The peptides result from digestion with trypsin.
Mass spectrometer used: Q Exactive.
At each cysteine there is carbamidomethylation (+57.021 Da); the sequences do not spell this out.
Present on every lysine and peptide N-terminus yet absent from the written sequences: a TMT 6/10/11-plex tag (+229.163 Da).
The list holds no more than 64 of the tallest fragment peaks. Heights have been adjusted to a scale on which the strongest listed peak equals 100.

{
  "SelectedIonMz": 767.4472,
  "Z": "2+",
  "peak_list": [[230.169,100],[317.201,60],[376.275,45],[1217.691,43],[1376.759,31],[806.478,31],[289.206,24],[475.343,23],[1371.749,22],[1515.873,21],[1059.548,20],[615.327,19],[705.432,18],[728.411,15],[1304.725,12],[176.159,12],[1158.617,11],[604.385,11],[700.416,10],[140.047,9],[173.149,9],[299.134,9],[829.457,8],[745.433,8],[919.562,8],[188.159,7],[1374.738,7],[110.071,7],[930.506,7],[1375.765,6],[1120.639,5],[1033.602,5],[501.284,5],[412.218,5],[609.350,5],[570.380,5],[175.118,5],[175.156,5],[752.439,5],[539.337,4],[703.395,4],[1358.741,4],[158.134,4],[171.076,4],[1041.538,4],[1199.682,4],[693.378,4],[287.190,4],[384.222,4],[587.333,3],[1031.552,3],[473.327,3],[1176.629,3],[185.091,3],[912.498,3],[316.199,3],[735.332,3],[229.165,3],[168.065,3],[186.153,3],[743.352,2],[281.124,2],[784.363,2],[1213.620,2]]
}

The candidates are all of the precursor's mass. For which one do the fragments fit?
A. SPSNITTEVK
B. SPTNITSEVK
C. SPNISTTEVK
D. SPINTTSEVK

Option A: SPSNITTEVK. Matched fragment ions of the b and y series: 18 for A, 10 for B, 14 for C and 10 for D.

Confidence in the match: 99%
Interpreted peaks:
m/z 230.169: intact tag
m/z 317.201: b1
m/z 376.275: y1
m/z 1217.691: y9
m/z 806.478: y5
m/z 289.206: a1
m/z 475.343: y2
m/z 1059.548: b8
m/z 615.327: b4
m/z 705.432: y4
m/z 728.411: b5
m/z 1158.617: b9
m/z 604.385: y3
m/z 700.416: a5
m/z 299.134: internal-PSN
m/z 829.457: b6
m/z 919.562: y6
m/z 930.506: b7
m/z 1120.639: y8
m/z 1033.602: y7
m/z 501.284: b3
m/z 412.218: internal-PSNI
m/z 609.350: y9^2+
m/z 1041.538: b8-H2O
m/z 1199.682: y9-H2O
m/z 587.333: a4
m/z 1031.552: a8
m/z 185.091: internal-PS
m/z 912.498: b7-H2O
m/z 281.124: internal-PSN-H2O